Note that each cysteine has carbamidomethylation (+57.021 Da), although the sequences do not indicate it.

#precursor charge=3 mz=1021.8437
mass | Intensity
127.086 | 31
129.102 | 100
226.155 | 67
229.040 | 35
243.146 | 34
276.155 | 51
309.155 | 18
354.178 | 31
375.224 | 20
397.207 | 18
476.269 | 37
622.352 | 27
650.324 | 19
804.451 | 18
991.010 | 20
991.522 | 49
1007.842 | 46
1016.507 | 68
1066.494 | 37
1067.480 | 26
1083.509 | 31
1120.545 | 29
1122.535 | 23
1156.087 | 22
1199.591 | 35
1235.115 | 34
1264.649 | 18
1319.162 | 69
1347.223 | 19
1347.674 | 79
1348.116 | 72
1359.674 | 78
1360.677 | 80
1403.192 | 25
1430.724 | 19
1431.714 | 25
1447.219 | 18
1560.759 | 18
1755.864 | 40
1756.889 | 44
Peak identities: {"y2+ +KE": 276.16, "y3+ +V": 375.22, "y4+ +T": 476.27, "y7+ +QTV": 804.45, "y10+ +NSD": 1120.55, "y13+ +PAA": 1359.67, "y14+ +A": 1430.72, "y17+ +PVE": 1755.86, "y19++ +PK": 991.01, "b2+ +(+43.01)-KA": 243.15, "b11+": 1083.51, "b3-NH3+": 354.18, "b7-NH3+": 650.32, "b11-NH3+": 1066.49, "PVEA internal": 397.21, "PKPVEA internal": 622.35, "y13+ iso1": 1360.68}
Ranked matches:
1. (+43.01)-KAQGPAASAEEPKPVEAPAANSDQTVTVKE [0.25]
Neutral mass: 3062.509 Da

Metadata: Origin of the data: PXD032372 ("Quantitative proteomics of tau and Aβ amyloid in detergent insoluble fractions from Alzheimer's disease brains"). The sample is from Homo sapiens. The sample: material: frontal cortex; clinical group: Alzheimer's disease. The enzyme used for digestion was Lys-N. Fragmentation by HCD; spectra measured on Orbitrap Eclipse.